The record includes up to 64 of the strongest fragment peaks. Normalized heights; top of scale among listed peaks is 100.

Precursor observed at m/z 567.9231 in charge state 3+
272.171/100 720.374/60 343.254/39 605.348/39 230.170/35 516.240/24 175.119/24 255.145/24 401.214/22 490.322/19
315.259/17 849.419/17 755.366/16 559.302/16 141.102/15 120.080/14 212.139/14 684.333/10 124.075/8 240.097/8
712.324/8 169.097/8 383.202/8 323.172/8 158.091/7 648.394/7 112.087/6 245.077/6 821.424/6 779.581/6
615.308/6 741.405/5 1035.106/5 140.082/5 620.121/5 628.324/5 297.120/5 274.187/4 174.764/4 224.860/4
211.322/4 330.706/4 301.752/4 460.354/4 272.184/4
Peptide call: [TMT6plex]-LFDDEAS[Phospho]VDEPR
Confidence: very high
Chemical formula: C67[13C]4H110N16[15N]O29P; Error: -1.3 ppm; Bonds covered: 10 of 11; Taxon: Homo sapiens
Peak assignments:
272.171/100[y2] 720.374/60[b4] 343.254/39[b1] 605.348/39[b3] 230.170/35[intact tag] 516.240/24[y4] 175.119/24[y1] 255.145/24[y2-NH3] 401.214/22[y3] 490.322/19[b2]
315.259/17[a1] 849.419/17[b5] 755.366/16[y7-H3PO4] 559.302/16[unassigned] 141.102/15[unassigned] 120.080/14[immonium F] 212.139/14[unassigned] 684.333/10[y6-H3PO4] 124.075/8[unassigned] 240.097/8[unassigned]
712.324/8[unassigned] 169.097/8[unassigned] 383.202/8[y3-H2O] 323.172/8[unassigned] 158.091/7[y1-NH3] 648.394/7[unassigned] 112.087/6[immonium R-NH3] 245.077/6[internal DE] 821.424/6[a5] 779.581/6[unassigned]
615.308/6[y5] 741.405/5[unassigned] 1035.106/5[unassigned] 140.082/5[unassigned] 620.121/5[unassigned] 628.324/5[unassigned] 297.120/5[unassigned] 274.187/4[unassigned] 174.764/4[unassigned] 224.860/4[unassigned]
211.322/4[unassigned] 330.706/4[unassigned] 301.752/4[unassigned] 460.354/4[unassigned] 272.184/4[unassigned]

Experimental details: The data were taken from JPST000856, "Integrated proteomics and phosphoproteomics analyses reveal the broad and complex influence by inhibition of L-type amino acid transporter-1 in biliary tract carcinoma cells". Sample origin: Homo sapiens. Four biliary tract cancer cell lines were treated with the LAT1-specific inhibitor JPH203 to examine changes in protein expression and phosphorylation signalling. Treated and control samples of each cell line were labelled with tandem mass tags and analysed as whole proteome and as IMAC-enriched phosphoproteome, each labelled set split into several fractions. Enzyme used for proteolysis: trypsin. Instrument used: Q Exactive.